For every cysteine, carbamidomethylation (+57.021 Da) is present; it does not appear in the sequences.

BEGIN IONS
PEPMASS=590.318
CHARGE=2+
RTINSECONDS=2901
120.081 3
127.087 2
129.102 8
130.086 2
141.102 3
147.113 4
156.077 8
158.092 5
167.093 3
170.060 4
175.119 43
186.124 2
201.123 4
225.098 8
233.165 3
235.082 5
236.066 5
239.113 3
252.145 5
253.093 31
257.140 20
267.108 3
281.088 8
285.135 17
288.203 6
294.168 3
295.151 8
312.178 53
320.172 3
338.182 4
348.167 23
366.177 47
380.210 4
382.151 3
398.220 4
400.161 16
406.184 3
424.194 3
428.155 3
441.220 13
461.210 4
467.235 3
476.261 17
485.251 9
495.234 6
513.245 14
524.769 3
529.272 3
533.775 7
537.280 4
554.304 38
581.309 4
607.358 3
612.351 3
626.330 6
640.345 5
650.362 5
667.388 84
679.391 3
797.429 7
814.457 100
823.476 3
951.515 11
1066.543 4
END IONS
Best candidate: IDHFILEHR (firm, 99%)
Mods: none | Intensity explained: 85% | Bonds covered: 8 of 8 | Organism: Homo sapiens | Neutral mass: 1178.621 Da | Order not shown by the fragments: none
Peaks accounted for: 120.081 imm(F) | 158.092 y1-NH3 | 175.119 y1 | 201.123 a2 | 225.098 int DH-CO | 239.113 int EH-CO | 253.093 int DH | 257.140 int HF-CO | 267.108 int EH | 285.135 int HF | 294.168 y2-H2O | 295.151 y2-NH3 | 312.178 y2 | 338.182 a3 | 348.167 b3-H2O | 366.177 b3 | 398.220 int HFI | 400.161 int DHF | 424.194 y3-NH3 | 441.220 y3 | 476.261 y7^2 | 485.251 a4 | 495.234 b4-H2O | 513.245 b4 | 524.769 y8-H2O^2 | 533.775 y8^2 | 537.280 y4-NH3 | 554.304 y4 | 581.309 precursor-H2O^2 | 626.330 b5 | 650.362 y5-NH3 | 667.388 y5 | 797.429 y6-NH3 | 814.457 y6 | 951.515 y7 | 1066.543 y8

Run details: The biological source of the sample is Homo sapiens. Sample details: clinical group: histologically normal; time: fetal; material: brain; extract: basic reversed-phase peptide fractionation; method: basic reversed-phase fractionation, LTQ Orbitrap Elite; fraction: 10. Peptides were produced with trypsin as the protease. Peptide fragmentation: HCD.